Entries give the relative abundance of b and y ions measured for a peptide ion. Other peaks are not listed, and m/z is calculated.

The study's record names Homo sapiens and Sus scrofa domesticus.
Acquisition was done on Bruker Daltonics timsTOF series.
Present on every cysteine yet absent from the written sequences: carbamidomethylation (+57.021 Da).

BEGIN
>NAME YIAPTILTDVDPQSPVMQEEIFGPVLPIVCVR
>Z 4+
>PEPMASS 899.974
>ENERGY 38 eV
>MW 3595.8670
n,mz,I(rel),Ion
1,1427.742,0.584,b13+
2,1202.630,0.446,b11+
3,1109.650,0.525,y10+
4,1052.629,0.317,y9+
5,988.535,0.604,b9+
6,856.507,0.634,y7+
7,772.460,0.257,b7+
8,743.423,0.634,y6+
9,659.376,0.564,b6+
10,646.370,0.683,y5+
11,533.286,0.584,y4+
12,526.818,1.000,y9++
13,434.218,0.891,y3+
14,372.215,0.733,y6++
15,277.155,0.426,b2+
END

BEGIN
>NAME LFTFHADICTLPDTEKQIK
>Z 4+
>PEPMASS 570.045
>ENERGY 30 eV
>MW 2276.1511
n,mz,I(rel),Ion
1,958.520,0.216,y8+
2,861.468,0.098,y7+
3,832.399,0.833,b7+
4,746.441,0.451,y6+
5,717.372,0.647,b6+
6,645.393,0.500,y5+
7,516.350,0.294,y4+
8,479.764,1.000,y8++
9,416.703,0.500,b7++
END

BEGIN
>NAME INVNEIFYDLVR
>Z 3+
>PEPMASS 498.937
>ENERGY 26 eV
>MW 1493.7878
n,mz,I(rel),Ion
1,925.514,0.171,y7+
2,830.441,0.305,b7+
3,812.430,0.476,y6+
4,683.372,0.348,b6+
5,665.362,0.671,y5+
6,570.288,0.476,b5+
7,502.298,0.756,y4+
8,441.246,0.616,b4+
9,387.271,1.000,y3+
10,327.203,0.268,b3+
11,274.187,0.140,y2+
END

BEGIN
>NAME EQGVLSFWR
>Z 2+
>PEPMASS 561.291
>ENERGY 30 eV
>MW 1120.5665
n,mz,I(rel),Ion
1,864.473,0.803,y7+
2,807.451,0.080,y6+
3,761.383,0.105,b7+
4,708.383,0.822,y5+
5,595.299,1.000,y4+
6,527.282,0.103,b5+
7,508.267,0.119,y3+
8,414.198,0.119,b4+
9,361.198,0.294,y2+
10,315.130,0.115,b3+
END

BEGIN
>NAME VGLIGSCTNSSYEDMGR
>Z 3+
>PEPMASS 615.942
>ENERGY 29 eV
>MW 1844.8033
n,mz,I(rel),Ion
1,1058.421,0.364,y9+
2,944.378,0.403,y8+
3,902.440,0.155,b9+
4,857.346,0.736,y7+
5,788.397,0.357,b8+
6,770.314,0.690,y6+
7,687.349,0.217,b7+
8,660.253,0.830,y11++
9,607.250,1.000,y5+
10,478.208,0.488,y4+
11,363.181,0.473,y3+
12,270.181,0.550,b3+
END

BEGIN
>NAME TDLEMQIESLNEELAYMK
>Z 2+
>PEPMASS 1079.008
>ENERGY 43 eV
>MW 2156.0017
n,mz,I(rel),Ion
1,1439.709,0.263,y12+
2,1326.625,0.968,y11+
3,1197.582,0.947,y10+
4,1110.550,0.211,y9+
5,1047.466,0.421,b9+
6,997.466,0.568,y8+
7,960.434,0.811,b8+
8,883.423,0.705,y7+
9,831.392,1.000,b7+
10,718.308,0.516,b6+
11,590.249,0.453,b5+
12,512.254,0.737,y4+
13,459.209,0.663,b4+
14,441.217,0.295,y3+
15,330.166,0.579,b3+
16,278.153,0.737,y2+
END

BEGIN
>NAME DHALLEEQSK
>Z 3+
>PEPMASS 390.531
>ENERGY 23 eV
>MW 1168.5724
n,mz,I(rel),Ion
1,679.341,0.411,b6+
2,620.289,1.000,y5+
3,550.298,0.240,b5+
4,491.246,0.307,y4+
5,437.214,0.458,b4+
6,362.203,0.307,y3+
7,324.130,0.896,b3+
8,253.093,0.453,b2+
9,234.145,0.312,y2+
END

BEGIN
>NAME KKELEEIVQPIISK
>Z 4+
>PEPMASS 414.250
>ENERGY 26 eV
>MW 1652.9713
n,mz,I(rel),Ion
1,969.562,0.604,b8+
2,897.577,0.067,y8+
3,870.493,0.485,b7+
4,757.409,0.358,b6+
5,628.366,0.418,b5+
6,557.366,0.694,y5+
7,499.324,0.366,b4+
8,460.313,0.545,y4+
9,435.750,0.478,b7++
10,379.208,0.597,b6++
11,347.229,0.216,y3+
12,234.145,1.000,y2+
END

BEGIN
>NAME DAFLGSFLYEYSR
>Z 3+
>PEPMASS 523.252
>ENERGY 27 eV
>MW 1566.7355
n,mz,I(rel),Ion
1,1234.610,0.072,y10+
2,1121.526,0.014,y9+
3,1064.505,0.065,y8+
4,977.473,0.051,y7+
5,851.430,0.031,b8+
6,830.404,0.224,y6+
7,738.346,0.061,b7+
8,717.320,1.000,y5+
9,617.809,0.092,y10++
10,591.277,0.124,b6+
11,554.257,0.677,y4+
12,504.245,0.092,b5+
13,447.224,0.085,b4+
14,425.214,0.453,y3+
15,415.706,0.103,y6++
16,359.164,0.100,y5++
17,334.140,0.382,b3+
18,262.151,0.070,y2+
END

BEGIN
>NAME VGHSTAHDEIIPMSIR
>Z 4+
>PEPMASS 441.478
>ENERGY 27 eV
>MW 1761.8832
n,mz,I(rel),Ion
1,934.401,0.216,b9+
2,603.328,1.000,y5+
3,524.246,0.750,b10++
4,506.276,0.681,y4+
5,482.236,0.561,b5+
6,467.704,0.862,b9++
7,403.183,0.561,b8++
8,375.235,0.103,y3+
9,294.156,0.302,b3+
10,288.203,0.543,y2+
END

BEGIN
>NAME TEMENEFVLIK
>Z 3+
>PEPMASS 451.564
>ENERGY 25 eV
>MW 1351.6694
n,mz,I(rel),Ion
1,862.503,0.395,y7+
2,748.460,0.395,y6+
3,734.266,0.845,b6+
4,619.418,0.186,y5+
5,605.224,0.380,b5+
6,491.181,0.620,b4+
7,472.349,0.473,y4+
8,373.281,1.000,y3+
9,362.138,0.504,b3+
10,260.197,0.542,y2+
11,231.098,0.256,b2+
END

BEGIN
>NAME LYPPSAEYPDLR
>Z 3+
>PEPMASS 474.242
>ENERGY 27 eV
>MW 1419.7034
n,mz,I(rel),Ion
1,1144.563,0.111,y10+
2,950.458,0.766,y8+
3,663.346,1.000,y5+
4,500.283,0.506,y4+
5,403.230,0.691,y3+
6,288.203,0.839,y2+
END

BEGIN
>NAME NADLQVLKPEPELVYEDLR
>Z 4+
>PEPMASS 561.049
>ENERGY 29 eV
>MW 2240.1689
n,mz,I(rel),Ion
1,1108.600,0.202,b10+
2,794.404,0.846,y6+
3,754.409,0.990,b7+
4,695.336,1.000,y5+
5,667.851,0.087,b12++
6,641.325,0.798,b6+
7,542.257,0.548,b5+
8,532.273,0.365,y4+
9,403.230,0.606,y3+
10,301.114,0.779,b3+
11,288.203,0.500,y2+
END

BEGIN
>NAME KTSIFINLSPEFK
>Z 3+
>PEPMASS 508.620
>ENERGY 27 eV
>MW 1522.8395
n,mz,I(rel),Ion
1,917.545,0.438,b8+
2,834.436,0.376,y7+
3,804.461,0.253,b7+
4,720.393,0.393,y6+
5,690.419,0.360,b6+
6,607.309,0.225,y5+
7,577.334,0.674,b5+
8,520.277,0.556,y4+
9,430.266,0.466,b4+
10,423.224,0.455,y3+
11,402.734,0.348,b7++
12,294.181,0.275,y2+
13,260.642,1.000,y4++
END